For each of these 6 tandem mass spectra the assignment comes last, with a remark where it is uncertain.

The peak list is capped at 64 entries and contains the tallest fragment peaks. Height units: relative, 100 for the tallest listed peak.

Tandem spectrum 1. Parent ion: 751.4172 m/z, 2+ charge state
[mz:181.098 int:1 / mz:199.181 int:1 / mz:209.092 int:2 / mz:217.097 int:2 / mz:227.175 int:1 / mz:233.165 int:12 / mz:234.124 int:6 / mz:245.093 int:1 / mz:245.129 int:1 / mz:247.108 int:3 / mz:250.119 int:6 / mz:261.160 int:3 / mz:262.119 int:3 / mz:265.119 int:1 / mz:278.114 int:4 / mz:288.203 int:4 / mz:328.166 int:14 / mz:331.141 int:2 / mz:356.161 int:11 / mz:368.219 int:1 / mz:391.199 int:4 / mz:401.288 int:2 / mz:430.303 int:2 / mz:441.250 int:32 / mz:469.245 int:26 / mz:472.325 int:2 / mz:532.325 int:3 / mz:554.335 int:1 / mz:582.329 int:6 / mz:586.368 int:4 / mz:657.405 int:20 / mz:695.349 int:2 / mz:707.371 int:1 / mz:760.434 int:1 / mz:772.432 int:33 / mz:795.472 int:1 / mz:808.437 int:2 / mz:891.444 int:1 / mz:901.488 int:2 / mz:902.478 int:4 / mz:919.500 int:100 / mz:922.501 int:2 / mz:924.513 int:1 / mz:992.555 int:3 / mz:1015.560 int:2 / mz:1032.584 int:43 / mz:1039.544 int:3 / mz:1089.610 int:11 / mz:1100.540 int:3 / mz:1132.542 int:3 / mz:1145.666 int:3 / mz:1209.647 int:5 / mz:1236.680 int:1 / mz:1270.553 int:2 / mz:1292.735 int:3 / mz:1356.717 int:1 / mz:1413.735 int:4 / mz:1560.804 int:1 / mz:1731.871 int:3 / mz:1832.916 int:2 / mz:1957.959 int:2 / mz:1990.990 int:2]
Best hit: none found
Precursor neutral mass: 1500.820 Da

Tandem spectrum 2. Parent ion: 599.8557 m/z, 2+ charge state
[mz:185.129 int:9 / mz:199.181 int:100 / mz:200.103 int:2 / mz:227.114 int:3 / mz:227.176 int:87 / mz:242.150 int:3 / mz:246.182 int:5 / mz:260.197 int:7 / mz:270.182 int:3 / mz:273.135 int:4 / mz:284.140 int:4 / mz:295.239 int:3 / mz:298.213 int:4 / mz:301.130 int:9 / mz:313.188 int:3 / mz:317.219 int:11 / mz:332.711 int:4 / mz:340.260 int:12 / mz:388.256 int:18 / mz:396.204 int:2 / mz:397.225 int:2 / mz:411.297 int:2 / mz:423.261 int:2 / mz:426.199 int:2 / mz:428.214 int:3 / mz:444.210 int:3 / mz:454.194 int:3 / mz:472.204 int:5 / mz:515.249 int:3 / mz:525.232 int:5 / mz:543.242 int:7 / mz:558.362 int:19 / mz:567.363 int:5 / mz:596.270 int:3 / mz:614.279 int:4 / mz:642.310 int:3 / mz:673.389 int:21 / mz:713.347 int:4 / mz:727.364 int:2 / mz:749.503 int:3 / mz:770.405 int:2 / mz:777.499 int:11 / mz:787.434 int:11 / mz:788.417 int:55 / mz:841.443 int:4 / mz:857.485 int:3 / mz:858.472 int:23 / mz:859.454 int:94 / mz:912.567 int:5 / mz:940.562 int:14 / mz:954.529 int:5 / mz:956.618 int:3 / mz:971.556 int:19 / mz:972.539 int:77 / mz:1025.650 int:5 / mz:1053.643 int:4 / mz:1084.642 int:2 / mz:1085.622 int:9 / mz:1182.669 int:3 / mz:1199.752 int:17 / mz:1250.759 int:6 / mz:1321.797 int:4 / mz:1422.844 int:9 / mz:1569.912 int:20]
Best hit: LIIEDLNQLK
Assignment confidence: doubtful
Precursor neutral mass: 1197.697 Da
Assigned peaks: 199.181 a2 | 227.176 b2 | 242.150 internal-QL | 260.197 y2 | 340.260 b3 | 388.256 y3 | 472.204 internal-EDLN | 841.443 y7-H2O | 859.454 y7 | 954.529 y8-H2O | 972.539 y8 | 1085.622 y9

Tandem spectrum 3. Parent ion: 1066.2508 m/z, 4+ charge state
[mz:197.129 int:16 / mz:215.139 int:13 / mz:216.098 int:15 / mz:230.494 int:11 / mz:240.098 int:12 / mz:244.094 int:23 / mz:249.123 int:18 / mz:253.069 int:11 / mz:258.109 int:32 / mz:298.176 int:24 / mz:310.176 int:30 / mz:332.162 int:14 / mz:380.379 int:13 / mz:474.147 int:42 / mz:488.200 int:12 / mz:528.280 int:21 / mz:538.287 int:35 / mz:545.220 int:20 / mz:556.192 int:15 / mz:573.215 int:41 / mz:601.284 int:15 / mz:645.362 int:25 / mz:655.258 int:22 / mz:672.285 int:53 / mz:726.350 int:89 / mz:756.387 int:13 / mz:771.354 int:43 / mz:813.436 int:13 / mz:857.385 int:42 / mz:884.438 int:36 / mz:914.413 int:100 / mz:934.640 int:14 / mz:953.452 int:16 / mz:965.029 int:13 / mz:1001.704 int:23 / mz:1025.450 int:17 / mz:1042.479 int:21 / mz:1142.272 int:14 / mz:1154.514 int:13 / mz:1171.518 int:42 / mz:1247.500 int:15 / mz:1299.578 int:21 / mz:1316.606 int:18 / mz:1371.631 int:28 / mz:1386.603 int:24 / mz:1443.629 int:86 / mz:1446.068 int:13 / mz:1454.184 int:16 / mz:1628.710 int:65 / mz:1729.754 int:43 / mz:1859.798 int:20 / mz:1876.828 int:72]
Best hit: NEDDVVVLTGEAEIEQPVTTFVFTGQGSQEQGMGMDLYK
Assignment confidence: confident
Calculated monoisotopic mass: 4260.9719 Da
From protein: Fatty acid synthase subunit beta (FAS1, P07149)
Taxon: Saccharomyces cerevisiae
Precursor neutral mass: 4260.974 Da
Assigned peaks: 197.129 internal-PV | 215.139 internal-LT | 216.098 a2 | 240.098 internal-EQ-H2O | 244.094 b2 | 249.123 internal-TF | 258.109 internal-EQ | 298.176 internal-PVT | 310.176 y2 | 474.147 b4 | 538.287 y4 | 545.220 a5 | 556.192 b5-NH3 | 573.215 b5 | 645.362 internal-PVTTFV | 655.258 b6-NH3 | 672.285 b6 | 726.350 y6 | 771.354 b7 | 857.385 y7 | 884.438 b8 | 914.413 y8 | 1025.450 y9-NH3 | 1042.479 y9 | 1154.514 b11-NH3 | 1171.518 y10 | 1299.578 y11 | 1316.606 y24-NH3^2 | 1371.631 b13 | 1386.603 y12 | 1443.629 y13 | 1628.710 y15 | 1729.754 y16 | 1859.798 y17-NH3 | 1876.828 y17

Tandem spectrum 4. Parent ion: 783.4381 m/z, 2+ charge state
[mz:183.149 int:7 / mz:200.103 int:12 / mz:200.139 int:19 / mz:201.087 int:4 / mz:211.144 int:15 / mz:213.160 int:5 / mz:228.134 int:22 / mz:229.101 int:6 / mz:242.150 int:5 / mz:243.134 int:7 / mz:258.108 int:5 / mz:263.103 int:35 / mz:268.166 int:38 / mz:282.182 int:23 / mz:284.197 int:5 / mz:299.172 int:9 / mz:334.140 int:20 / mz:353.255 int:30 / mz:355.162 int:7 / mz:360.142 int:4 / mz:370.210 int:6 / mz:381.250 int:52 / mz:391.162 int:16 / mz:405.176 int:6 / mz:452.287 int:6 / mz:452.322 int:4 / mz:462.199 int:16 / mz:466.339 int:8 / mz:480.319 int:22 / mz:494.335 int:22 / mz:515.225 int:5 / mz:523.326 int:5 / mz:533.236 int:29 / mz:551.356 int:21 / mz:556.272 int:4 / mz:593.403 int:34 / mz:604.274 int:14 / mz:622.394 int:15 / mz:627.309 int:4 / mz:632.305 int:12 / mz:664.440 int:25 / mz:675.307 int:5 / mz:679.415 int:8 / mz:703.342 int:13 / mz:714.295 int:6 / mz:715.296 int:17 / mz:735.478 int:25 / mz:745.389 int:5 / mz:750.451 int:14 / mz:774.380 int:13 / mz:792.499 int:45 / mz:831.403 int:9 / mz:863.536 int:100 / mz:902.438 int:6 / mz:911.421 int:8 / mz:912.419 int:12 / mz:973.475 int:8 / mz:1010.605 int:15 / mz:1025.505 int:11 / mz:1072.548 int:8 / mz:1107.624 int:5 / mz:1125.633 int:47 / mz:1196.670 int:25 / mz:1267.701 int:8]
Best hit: none found
Precursor neutral mass: 1564.862 Da

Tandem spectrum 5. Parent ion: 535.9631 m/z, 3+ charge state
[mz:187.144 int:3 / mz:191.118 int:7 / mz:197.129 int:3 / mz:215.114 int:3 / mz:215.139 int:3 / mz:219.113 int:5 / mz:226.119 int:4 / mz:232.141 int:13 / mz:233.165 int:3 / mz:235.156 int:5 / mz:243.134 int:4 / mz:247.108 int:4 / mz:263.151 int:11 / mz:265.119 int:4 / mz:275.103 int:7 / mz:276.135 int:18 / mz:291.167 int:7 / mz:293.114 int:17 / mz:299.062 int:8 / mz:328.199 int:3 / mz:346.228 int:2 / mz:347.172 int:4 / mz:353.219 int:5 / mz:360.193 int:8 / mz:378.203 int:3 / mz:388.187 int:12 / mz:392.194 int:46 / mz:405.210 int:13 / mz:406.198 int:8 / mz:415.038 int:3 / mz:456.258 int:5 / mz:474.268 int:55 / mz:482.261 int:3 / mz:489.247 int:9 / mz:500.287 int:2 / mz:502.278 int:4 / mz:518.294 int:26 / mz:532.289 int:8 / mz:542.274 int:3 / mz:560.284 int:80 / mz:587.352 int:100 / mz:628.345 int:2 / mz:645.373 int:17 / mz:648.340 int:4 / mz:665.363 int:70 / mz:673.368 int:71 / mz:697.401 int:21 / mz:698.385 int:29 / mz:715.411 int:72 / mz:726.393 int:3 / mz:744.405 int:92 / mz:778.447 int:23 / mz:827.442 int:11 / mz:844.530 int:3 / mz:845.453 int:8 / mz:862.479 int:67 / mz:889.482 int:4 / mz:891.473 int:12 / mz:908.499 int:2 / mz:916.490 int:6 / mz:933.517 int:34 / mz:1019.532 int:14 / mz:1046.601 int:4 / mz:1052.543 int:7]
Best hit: none found
Precursor neutral mass: 1604.867 Da

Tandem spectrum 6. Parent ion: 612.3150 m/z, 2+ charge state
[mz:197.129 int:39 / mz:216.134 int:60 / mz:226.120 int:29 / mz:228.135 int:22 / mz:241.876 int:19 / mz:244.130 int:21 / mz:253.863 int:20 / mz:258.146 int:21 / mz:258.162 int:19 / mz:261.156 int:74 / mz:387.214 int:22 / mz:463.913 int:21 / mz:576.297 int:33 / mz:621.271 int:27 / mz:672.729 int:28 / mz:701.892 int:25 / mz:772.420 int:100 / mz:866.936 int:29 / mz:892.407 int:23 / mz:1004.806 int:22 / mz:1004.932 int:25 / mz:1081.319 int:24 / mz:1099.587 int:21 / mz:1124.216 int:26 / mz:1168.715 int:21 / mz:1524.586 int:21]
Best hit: unknown
Precursor neutral mass: 1222.615 Da

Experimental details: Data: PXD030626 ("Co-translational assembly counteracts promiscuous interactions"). The sample was obtained from Saccharomyces cerevisiae. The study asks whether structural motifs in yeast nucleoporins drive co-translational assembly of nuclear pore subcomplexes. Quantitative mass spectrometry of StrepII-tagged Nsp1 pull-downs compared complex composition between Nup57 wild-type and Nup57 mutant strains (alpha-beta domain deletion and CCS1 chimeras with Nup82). Protein digestion was performed with trypsin. Measured on Orbitrap Fusion Lumos. Fragment m/z values are singly charged equivalents where a charge could be assigned, and as recorded otherwise.